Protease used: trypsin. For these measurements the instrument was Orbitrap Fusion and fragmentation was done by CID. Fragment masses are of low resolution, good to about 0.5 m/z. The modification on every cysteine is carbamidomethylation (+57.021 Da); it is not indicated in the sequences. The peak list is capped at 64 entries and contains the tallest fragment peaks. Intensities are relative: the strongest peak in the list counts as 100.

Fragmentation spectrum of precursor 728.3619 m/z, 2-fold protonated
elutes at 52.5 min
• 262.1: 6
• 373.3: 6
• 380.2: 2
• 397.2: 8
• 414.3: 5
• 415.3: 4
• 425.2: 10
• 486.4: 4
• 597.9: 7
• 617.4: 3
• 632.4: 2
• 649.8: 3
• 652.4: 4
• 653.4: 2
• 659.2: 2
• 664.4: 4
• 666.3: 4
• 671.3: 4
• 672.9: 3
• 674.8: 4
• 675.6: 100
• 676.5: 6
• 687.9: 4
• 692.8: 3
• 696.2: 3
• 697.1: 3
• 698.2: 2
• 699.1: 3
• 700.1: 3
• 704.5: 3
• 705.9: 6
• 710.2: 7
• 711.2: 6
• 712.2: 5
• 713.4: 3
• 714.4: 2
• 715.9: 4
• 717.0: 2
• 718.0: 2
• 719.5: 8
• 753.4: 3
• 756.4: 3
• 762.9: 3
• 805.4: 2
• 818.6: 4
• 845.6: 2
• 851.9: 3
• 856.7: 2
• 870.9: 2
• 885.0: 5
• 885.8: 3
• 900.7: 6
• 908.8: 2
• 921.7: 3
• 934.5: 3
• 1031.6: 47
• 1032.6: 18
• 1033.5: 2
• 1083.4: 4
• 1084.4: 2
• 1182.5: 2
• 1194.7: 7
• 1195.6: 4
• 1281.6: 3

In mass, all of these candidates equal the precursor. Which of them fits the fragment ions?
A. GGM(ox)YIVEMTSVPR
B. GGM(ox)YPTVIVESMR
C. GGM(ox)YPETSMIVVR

Chosen: C (GGM(ox)YPETSMIVVR). For the b and y ions, the match counts are 8 for A, 9 for B and 16 for C.

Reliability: 99%
Fragment annotation: b3 = 262.1, y3 = 373.3, a4 = 397.2, b4 = 425.2, y4 = 486.4, y10^2 = 597.9, y5 = 617.4, y11^2 = 671.3, precursor-H2O^2 = 719.5, y7 = 805.4, y8 = 934.5, y9 = 1031.6, y9 isotope = 1032.6, b10 = 1083.4, b10 isotope = 1084.4, b11 = 1182.5, y10 = 1194.7, y10 isotope = 1195.6, b12 = 1281.6